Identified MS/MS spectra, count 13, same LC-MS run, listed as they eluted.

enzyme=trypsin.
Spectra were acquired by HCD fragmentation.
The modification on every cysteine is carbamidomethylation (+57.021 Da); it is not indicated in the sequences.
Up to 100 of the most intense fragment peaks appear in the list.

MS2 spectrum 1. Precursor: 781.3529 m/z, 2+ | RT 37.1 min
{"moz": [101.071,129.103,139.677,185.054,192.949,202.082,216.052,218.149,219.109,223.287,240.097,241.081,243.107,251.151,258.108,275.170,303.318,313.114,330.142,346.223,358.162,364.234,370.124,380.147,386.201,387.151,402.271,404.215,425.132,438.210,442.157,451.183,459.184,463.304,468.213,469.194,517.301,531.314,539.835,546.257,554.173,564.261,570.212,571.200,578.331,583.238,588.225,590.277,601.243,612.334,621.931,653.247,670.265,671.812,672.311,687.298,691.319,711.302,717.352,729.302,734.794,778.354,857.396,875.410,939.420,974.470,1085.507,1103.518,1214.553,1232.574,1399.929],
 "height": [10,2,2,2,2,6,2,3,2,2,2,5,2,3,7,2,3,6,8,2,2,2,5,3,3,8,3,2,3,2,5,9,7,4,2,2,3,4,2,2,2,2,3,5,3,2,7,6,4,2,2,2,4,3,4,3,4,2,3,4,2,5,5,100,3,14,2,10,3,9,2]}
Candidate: SNQEEVPSTGEEQK
P(correct): 99%
Mods: none
Calculated monoisotopic mass: 1560.6904 Da
Ion assignments: 875.41 is y8, 974.47 is y9, 101.07 is immonium Q, 1103.52 is y10, 1232.57 is y11, 387.15 is internal QEE, 330.14 is b3, 459.18 is b4, 588.23 is b5, 258.11 is internal QE, 313.11 is b3-17, 590.28 is y5, 202.08 is b2, 571.20 is b5-17, 778.35 is y7, 857.40 is y8-18, 442.16 is b4-17, 691.32 is y6, 670.27 is b6-17, 601.24 is internal PSTGEE, 672.31 is y12-17(2+), 687.30 is b6, 671.81 is y12-18(2+), 570.21 is b5-18, 386.20 is y3-18, 1214.55 is y11-18, 1085.51 is y10-18, 275.17 is y2, 185.05 is b2-17, 404.22 is y3, 243.11 is internal NQ, 438.21 is y8(2+), 358.16 is internal EEV, 240.10 is internal QE-18, 129.10 is y1-18

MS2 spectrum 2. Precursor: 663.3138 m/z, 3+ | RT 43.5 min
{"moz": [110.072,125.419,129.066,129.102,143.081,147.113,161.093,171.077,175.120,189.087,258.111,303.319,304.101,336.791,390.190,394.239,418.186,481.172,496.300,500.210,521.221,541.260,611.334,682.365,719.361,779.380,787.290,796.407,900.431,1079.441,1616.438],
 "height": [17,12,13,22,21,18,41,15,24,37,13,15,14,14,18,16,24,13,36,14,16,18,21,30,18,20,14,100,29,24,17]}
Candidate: TSSTSSHYNNINADLHAR
P(correct): 90%
Mods: none
Calculated monoisotopic mass: 1986.9144 Da
Ion assignments: 796.41 is y7, 161.09 is a2, 189.09 is b2, 496.30 is y4, 682.37 is y6, 900.43 is y16(2+), 175.12 is y1, 1079.44 is b10, 611.33 is y5, 779.38 is y7-17, 719.36 is y12(2+), 390.19 is y7-17(2+), 110.07 is immonium H, 171.08 is b2-18, 258.11 is b3-18

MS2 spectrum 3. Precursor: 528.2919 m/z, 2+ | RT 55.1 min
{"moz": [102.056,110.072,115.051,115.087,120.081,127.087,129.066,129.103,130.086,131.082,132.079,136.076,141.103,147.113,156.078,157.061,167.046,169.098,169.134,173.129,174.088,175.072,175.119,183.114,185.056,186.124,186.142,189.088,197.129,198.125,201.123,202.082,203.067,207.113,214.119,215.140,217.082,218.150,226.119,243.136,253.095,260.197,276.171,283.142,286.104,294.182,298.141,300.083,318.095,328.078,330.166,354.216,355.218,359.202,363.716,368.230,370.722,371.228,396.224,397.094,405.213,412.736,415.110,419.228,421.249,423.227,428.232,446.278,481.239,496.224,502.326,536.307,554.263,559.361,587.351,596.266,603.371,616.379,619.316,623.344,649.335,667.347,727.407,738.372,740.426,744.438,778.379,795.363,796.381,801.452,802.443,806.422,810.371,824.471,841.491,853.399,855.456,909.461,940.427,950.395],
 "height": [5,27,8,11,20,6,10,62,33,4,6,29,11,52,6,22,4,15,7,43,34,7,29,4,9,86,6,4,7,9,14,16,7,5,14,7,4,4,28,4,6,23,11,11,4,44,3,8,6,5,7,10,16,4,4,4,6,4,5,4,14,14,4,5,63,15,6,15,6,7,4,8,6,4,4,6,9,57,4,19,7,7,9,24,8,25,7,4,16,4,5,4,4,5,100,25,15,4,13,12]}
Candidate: SLDHTLELK
P(correct): 99%
Mods: none
Calculated monoisotopic mass: 1054.5659 Da
Ion assignments: 129.10 is y1-18, 147.11 is y1, 173.13 is a2, 130.09 is y1-17, 110.07 is immonium H, 260.20 is y2, 796.38 is b7, 855.46 is y7, 201.12 is b2, 603.37 is y5, 740.43 is y6, 778.38 is b7-18, 649.34 is b6-18, 667.35 is b6, 428.23 is y7(2+), 554.26 is b5, 370.72 is y6(2+), 481.24 is internal HTLE, 419.23 is y7-18(2+), 102.06 is immonium E, 502.33 is y4, 909.46 is b8, 183.11 is b2-18, 371.23 is y3-18, 298.14 is b3-18
Looks chimeric with: NSDDSLEFK (2+, m/z 527.74): 202.08 is b2, 294.18 is y2, 423.23 is y3, 536.31 is y4, 623.34 is y5, 853.40 is y7, 940.43 is y8

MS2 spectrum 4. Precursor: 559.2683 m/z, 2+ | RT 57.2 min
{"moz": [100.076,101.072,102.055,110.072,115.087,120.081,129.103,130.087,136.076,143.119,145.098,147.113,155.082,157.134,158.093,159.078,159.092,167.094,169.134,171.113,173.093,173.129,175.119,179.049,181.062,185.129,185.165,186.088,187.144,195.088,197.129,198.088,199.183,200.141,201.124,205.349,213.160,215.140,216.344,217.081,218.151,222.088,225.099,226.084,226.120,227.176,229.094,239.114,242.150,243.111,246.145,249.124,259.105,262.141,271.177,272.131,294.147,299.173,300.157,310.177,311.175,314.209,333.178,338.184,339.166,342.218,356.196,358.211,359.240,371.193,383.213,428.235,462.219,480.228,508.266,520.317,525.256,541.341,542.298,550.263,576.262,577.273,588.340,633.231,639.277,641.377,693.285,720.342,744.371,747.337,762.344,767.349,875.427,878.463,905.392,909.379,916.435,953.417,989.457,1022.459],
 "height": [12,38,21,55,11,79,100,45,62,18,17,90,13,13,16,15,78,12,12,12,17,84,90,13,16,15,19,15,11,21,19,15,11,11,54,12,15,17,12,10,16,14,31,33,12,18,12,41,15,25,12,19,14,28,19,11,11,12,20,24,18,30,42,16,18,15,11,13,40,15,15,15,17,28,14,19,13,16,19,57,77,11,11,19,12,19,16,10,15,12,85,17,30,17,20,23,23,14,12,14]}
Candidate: QNLWNEADK
P(correct): 99%
Mods: none
Calculated monoisotopic mass: 1116.5200 Da
Ion assignments: 129.10 is y1-18, 147.11 is y1, 762.34 is y6, 159.09 is immonium W, 576.26 is y5, 550.26 is p-18(2+), 130.09 is y1-17, 333.18 is y3, 101.07 is a1, 226.08 is b2-17, 225.10 is b2-18, 875.43 is y7, 262.14 is y2, 243.11 is b2, 102.06 is immonium E, 339.17 is b3-17, 767.35 is b6-18, 462.22 is y4, 338.18 is b3-18, 953.42 is b8-18, 525.26 is b4-17, 639.28 is b5-17, 989.46 is y8, 356.20 is b3

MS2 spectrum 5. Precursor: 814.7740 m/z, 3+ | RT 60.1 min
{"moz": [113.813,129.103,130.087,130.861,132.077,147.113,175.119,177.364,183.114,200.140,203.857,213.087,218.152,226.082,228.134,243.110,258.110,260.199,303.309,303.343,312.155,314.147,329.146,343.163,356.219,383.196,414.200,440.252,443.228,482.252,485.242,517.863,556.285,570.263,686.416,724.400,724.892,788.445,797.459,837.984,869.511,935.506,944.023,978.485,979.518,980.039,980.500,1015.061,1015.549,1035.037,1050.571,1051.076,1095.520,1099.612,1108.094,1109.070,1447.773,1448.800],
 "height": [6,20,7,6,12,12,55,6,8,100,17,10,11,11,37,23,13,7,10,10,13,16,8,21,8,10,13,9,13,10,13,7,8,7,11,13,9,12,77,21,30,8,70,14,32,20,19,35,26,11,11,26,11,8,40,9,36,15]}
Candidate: NIDAAAPDVKPHDTKPIGEAAAIK
P(correct): 90%
Mods: none
Calculated monoisotopic mass: 2441.2914 Da
Ion assignments: 200.14 is a2, 944.02 is y18(2+), 1108.09 is y22(2+), 228.13 is b2, 1015.06 is y20(2+), 869.51 is y9, 1051.08 is y21(2+) 13C, 343.16 is b3, 837.98 is y16(2+), 129.10 is y1-18, 978.49 is b10-17, 258.11 is internal DAA, 312.16 is internal PDV, 724.40 is y14(2+), 414.20 is b4, 485.24 is b5, 147.11 is y1, 788.45 is y15(2+), 1050.57 is y21(2+), 383.20 is internal APDV, 213.09 is internal PD, 440.25 is internal PDVK, 935.51 is y18-17(2+), 329.15 is internal DAAA, 130.09 is y1-17, 260.20 is y2

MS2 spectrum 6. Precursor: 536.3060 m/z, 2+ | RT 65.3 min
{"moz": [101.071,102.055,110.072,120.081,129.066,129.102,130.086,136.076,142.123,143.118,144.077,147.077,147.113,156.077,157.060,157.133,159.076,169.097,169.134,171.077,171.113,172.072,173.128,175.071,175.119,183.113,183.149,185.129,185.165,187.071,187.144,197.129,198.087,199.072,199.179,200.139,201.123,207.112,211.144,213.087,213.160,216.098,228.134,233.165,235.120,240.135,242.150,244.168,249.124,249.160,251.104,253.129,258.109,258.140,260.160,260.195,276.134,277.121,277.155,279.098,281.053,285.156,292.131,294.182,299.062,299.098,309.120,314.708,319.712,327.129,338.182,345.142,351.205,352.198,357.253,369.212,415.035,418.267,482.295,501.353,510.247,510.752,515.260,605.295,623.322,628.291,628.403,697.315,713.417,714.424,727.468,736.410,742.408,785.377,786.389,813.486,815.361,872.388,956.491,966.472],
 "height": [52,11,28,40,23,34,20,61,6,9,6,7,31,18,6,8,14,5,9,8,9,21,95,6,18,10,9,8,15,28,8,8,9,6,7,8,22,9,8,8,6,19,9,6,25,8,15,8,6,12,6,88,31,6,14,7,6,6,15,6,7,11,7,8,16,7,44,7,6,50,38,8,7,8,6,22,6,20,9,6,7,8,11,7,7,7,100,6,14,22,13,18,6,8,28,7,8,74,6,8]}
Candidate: ESQVPISALK
P(correct): 99%
Mods: none
Calculated monoisotopic mass: 1070.5972 Da
Ion assignments: 628.40 is y6, 101.07 is immonium Q, 327.13 is b3-18, 129.10 is y1-18, 147.11 is y1, 130.09 is y1-17, 418.27 is y4, 727.47 is y7, 102.06 is a1, 345.14 is b3, 314.71 is y6(2+), 260.20 is y2, 199.07 is b2-18

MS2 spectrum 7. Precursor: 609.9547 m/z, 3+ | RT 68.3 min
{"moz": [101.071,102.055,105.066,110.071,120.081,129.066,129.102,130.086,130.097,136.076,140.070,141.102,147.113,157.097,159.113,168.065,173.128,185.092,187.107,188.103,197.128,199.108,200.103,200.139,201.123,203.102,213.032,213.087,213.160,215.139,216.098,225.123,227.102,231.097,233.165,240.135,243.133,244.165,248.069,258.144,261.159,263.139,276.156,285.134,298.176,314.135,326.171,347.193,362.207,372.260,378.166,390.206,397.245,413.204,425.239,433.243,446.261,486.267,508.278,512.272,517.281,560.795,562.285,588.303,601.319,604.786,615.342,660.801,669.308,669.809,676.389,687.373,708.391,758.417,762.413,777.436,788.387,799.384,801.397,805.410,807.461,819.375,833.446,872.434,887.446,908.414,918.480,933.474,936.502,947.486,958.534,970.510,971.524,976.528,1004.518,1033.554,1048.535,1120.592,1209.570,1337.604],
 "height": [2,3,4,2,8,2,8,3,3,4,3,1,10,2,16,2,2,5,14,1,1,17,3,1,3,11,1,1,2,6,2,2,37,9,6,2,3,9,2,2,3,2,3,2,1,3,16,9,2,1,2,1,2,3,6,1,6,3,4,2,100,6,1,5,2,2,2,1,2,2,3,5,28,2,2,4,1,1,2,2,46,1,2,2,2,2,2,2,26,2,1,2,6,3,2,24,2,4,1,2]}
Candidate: TEFIECTNAFNEKPK
P(correct): 90%
Mods: only the fixed ones
Calculated monoisotopic mass: 1826.8509 Da
Ion assignments: 203.10 is a2, 147.11 is y1, 231.10 is b2, 244.17 is y2, 120.08 is immonium F, 129.10 is y1-18, 102.06 is immonium E, 130.09 is y1-17, 762.41 is y6, 615.34 is y5, 1337.60 is y11, 833.45 is y7, 378.17 is b3, 669.81 is y11(2+) 13C, 947.49 is y8, 1048.54 is y9, 669.31 is y11(2+), 604.79 is y10(2+), 799.38 is y13(2+), 660.80 is y11-17(2+), 213.09 is b2-18, 372.26 is y3

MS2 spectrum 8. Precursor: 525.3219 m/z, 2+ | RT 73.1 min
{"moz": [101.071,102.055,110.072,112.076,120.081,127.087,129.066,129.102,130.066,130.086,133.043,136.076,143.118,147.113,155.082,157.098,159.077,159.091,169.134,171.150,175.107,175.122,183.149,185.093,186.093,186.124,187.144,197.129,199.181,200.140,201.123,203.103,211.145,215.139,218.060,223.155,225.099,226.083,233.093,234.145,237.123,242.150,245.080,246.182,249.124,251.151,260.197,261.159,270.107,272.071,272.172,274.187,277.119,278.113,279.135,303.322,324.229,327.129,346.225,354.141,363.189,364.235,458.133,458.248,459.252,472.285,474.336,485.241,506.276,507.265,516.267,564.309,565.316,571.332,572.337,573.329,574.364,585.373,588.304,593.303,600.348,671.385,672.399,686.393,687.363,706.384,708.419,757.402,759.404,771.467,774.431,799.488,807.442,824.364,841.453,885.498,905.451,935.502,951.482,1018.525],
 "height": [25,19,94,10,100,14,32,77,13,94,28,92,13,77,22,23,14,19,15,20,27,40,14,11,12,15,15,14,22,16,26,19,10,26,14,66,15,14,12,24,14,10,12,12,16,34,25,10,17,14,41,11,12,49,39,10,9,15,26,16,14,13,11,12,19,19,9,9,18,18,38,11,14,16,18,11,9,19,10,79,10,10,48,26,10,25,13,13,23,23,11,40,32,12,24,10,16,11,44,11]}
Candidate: HILPLLESK
P(correct): 98%
Mods: none
Calculated monoisotopic mass: 1048.6281 Da
Ion assignments: 130.09 is y1-17, 110.07 is immonium H, 129.10 is y1-18, 147.11 is y1, 223.16 is a2, 799.49 is y7, 251.15 is b2, 346.23 is b3-18, 234.15 is y2, 102.06 is immonium E, 363.19 is y3, 364.24 is b3, 324.23 is internal ILP

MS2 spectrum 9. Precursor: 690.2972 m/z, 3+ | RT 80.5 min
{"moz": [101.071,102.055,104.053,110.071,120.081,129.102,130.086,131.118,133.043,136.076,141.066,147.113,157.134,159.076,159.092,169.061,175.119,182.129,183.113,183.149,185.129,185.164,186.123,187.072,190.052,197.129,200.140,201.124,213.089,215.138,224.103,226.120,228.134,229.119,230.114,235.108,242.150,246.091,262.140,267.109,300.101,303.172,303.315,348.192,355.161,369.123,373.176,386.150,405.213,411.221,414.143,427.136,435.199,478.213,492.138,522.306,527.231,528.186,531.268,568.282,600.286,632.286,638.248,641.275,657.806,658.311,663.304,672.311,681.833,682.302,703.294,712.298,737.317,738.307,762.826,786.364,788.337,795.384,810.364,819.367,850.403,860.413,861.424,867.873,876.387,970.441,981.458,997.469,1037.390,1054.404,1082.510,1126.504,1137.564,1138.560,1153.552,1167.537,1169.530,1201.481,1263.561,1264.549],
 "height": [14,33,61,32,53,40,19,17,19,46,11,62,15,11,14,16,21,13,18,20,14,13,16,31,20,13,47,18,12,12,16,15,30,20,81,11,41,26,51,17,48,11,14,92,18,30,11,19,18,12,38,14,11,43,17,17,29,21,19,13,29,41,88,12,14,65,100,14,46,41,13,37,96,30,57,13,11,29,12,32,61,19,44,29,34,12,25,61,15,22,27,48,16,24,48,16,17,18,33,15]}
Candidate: EGMNLTCHEFIVCSEDK
P(correct): 99%
Mods: only the fixed ones
Calculated monoisotopic mass: 2067.8700 Da
Ion assignments: 737.32 is y6, 638.25 is y5, 147.11 is y1, 997.47 is y8, 850.40 is y7, 104.05 is immonium M, 762.83 is y12(2+), 120.08 is immonium F, 262.14 is y2, 300.10 is b3-18, 1126.50 is y9, 478.21 is y4, 632.29 is y10(2+), 129.10 is y1-18, 414.14 is b4-18, 712.30 is y11(2+), 876.39 is y14(2+), 1263.56 is y10, 102.06 is a1, 819.37 is y13(2+), 110.07 is immonium H, 187.07 is b2, 527.23 is b5-18, 867.87 is y14-17(2+), 246.09 is internal MN, 1054.40 is b9-18, 528.19 is internal TCHE, 133.04 is immonium C(cam), 130.09 is y1-17, 1201.48 is b10-18, 492.14 is internal CSED, 267.11 is internal HE, 169.06 is b2-18, 427.14 is internal CHE, 703.29 is y11-18(2+), 197.13 is internal LT-18, 215.14 is internal LT, 810.36 is y13-18(2+), 159.08 is a2, 373.18 is y3-18
Looks chimeric with: QVATWIEENYK (2+, m/z 690.84): 228.13 is b2, 682.30 is y5, 795.38 is y6, 1082.51 is y8, 1153.55 is y9

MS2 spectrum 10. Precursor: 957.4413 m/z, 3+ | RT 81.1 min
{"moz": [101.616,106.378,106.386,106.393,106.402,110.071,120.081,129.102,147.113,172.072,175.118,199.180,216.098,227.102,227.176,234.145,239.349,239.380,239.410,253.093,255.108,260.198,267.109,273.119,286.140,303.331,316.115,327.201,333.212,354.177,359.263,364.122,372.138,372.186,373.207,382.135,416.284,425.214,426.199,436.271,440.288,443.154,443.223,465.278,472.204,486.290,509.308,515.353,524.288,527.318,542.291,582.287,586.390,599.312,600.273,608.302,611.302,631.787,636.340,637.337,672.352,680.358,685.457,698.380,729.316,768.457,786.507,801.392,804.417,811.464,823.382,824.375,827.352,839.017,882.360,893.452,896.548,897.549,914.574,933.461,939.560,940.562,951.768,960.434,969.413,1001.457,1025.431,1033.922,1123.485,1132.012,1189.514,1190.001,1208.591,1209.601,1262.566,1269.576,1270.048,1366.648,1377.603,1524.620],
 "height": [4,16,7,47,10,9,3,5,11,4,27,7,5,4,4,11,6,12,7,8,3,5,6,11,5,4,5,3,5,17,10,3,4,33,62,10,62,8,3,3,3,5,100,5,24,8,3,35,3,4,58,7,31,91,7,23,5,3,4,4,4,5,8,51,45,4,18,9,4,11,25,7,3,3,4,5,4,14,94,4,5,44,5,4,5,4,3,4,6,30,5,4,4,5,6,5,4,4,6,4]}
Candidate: LIEHDPVEGNLEFDSTNHPDYDVSK
P(correct): 99%
Mods: none
Calculated monoisotopic mass: 2869.3042 Da
Ion assignments: 1132.01 is y20(2+), 823.38 is y7, 472.20 is y8-17(2+), 608.30 is b5, 147.11 is y1, 234.15 is y2, 110.07 is immonium H, 199.18 is a2, 1377.60 is y12, 1262.57 is y11, 1123.49 is y20-17(2+), 333.21 is y3, 611.30 is y5, 951.77 is p-17(3+), 1269.58 is b22(2+), 1189.51 is y21(2+), 969.41 is y17(2+), 129.10 is y1-18, 933.46 is b8, 804.42 is b7, 227.18 is b2, 960.43 is y8, 1025.43 is y18-17(2+), 631.79 is y11(2+), 827.35 is y14(2+), 120.08 is immonium F

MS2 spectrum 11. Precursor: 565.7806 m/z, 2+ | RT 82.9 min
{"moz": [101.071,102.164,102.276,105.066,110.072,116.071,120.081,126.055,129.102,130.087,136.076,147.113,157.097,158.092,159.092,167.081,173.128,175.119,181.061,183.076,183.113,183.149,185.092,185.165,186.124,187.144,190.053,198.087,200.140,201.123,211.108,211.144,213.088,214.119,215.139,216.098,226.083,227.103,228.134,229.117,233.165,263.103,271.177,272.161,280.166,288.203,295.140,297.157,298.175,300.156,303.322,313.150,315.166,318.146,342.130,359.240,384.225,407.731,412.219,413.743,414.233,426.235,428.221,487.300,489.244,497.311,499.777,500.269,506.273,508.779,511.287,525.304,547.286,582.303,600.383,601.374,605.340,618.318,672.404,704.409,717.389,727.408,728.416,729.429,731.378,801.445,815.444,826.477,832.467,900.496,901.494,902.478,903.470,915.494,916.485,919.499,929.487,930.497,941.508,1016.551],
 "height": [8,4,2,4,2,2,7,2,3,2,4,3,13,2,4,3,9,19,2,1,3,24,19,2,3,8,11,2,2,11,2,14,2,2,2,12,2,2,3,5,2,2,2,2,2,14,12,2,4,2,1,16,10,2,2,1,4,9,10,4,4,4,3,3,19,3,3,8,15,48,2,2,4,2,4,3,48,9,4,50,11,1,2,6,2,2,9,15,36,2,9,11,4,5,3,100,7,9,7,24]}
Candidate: (ac)-M(ox)DPELQAIR
P(correct): 90%
Mods: acetylation on the N-terminus and oxidation on M1
Calculated monoisotopic mass: 1129.5438 Da
Ion assignments: 175.12 is y1, 826.48 is y7, 288.20 is y2, 190.05 is b1, 101.07 is immonium Q, 941.51 is y8, 729.43 is y6, 600.38 is y5, 413.74 is y7(2+), 487.30 is y4, 271.18 is y2-17, 158.09 is y1-17, 359.24 is y3

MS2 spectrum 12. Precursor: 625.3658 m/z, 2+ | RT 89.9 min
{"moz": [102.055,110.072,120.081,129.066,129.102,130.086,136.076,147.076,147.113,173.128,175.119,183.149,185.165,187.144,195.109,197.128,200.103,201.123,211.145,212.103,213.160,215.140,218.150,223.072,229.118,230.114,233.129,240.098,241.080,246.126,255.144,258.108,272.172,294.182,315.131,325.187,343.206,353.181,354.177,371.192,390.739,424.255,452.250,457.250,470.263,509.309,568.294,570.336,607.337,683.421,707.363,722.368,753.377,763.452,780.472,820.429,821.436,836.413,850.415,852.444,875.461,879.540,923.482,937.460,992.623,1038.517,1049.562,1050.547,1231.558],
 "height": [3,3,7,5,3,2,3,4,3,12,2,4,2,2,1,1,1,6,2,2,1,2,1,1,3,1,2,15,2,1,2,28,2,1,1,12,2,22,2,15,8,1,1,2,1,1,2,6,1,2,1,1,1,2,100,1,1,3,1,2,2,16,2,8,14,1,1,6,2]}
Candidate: EQIVPILNAPR
P(correct): 99%
Mods: none
Calculated monoisotopic mass: 1248.7190 Da
Ion assignments: 780.47 is y7, 258.11 is b2, 353.18 is b3-18, 879.54 is y8, 240.10 is b2-18, 371.19 is b3, 992.62 is y9, 390.74 is y7(2+), 570.34 is y5, 183.15 is internal PI-28, 102.06 is a1, 763.45 is y7-17, 272.17 is y2, 241.08 is b2-17, 175.12 is y1, 211.15 is internal PI, 185.17 is internal IV-28, 457.25 is y4, 683.42 is y6, 255.14 is y2-17, 343.21 is y3, 509.31 is internal PILNA, 470.26 is b4, 452.25 is b4-18, 197.13 is internal VP, 230.11 is a2, 213.16 is internal IV

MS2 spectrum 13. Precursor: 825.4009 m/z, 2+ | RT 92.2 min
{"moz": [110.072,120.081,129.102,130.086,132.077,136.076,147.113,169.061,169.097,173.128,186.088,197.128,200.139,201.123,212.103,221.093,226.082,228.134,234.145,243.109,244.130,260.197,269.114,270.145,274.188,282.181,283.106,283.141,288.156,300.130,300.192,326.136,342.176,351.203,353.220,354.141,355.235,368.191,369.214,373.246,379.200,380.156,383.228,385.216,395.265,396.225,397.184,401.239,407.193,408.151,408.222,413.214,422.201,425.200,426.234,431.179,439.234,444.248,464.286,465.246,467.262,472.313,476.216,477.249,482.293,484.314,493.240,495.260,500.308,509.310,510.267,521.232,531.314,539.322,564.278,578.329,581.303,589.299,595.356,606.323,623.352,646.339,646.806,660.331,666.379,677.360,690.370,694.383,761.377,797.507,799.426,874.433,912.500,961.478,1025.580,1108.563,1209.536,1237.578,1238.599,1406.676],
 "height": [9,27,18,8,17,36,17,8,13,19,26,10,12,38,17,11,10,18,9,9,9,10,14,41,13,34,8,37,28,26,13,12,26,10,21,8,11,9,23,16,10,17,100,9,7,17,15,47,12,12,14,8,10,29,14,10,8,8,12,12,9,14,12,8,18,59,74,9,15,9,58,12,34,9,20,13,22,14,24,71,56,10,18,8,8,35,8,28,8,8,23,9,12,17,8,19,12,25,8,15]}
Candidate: GQNIEFSLDDPSISK
P(correct): 90%
Mods: none
Calculated monoisotopic mass: 1648.7944 Da
Ion assignments: 531.31 is y5, 120.08 is immonium F, 186.09 is b2, 300.13 is b3, 1237.58 is y11, 1108.56 is y10, 129.10 is y1-18, 961.48 is y9, 147.11 is y1, 646.34 is y6, 234.15 is y2, 385.22 is a4, 169.06 is b2-17, 130.09 is y1-17, 761.38 is y7, 283.11 is b3-17, 413.21 is b4